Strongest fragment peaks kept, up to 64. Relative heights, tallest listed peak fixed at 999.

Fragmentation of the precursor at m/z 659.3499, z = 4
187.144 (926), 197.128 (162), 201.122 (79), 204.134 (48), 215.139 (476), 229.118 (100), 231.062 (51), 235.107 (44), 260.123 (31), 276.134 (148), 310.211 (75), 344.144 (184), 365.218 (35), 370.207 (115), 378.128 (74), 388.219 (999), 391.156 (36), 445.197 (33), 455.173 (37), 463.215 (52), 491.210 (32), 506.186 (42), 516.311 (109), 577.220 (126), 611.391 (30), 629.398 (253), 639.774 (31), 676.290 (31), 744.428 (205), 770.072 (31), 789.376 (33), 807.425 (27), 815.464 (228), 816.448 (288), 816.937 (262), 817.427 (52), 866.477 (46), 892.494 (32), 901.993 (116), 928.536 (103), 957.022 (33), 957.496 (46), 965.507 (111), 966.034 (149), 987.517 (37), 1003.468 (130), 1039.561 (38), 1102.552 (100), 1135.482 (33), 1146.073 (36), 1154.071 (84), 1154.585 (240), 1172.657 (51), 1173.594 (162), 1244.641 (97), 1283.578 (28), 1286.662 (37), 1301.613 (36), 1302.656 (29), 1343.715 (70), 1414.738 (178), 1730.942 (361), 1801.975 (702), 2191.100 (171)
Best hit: LTIDDFQAVSDRTPFLADLKPSGK [0.99]
Modified residues: none
Calculated mass: 2633.3701 Da
Share of listed intensity explained: 71%
Bonds covered: 15 of 23
Precursor neutral mass: 2633.370 Da
Residues whose order the peaks leave open: L1-T2, D4-F6, S10-T13, P14-F15, P21-S22
Explained peaks: y_2 (204.134); y_4 (388.219); y_5 (516.311); y_6 (629.398); y_7 (744.428); y_8 (815.464); y_9 (928.536); y_11 (1172.657); y_15(2+) (816.448); y_16 (1730.942); y_17 (1801.975); y_18(2+) (965.507); y_21(2+) (1154.071); y_22(3+) (807.425); b_2 (215.139); b_23(2+) (1244.641); y_4-18 (370.207); y_6-18 (611.391); y_17-18(2+) (892.494); y_18-17(2+) (957.022); b_2-18 (197.128); b_3-18 (310.211); a_2 (187.144); internal-ID-28 (201.122); internal-ID (229.118); internal-DD (231.062); internal-FQ (276.134); internal-IDD (344.144); internal-DDF (378.128); internal-IDDF (491.210); internal-DDFQ (506.186)

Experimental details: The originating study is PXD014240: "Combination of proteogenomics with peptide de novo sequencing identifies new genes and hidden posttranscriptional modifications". Sample species: Sordaria macrospora. Conditions of this sample: strain: R19027 (wild type); genotype: wild type; genome: PRJNA391581; material: mycelium; time: 7 days; medium: BMM liquid medium; method: trypsin digestion, pH 8. Proteins were cut into peptides with trypsin.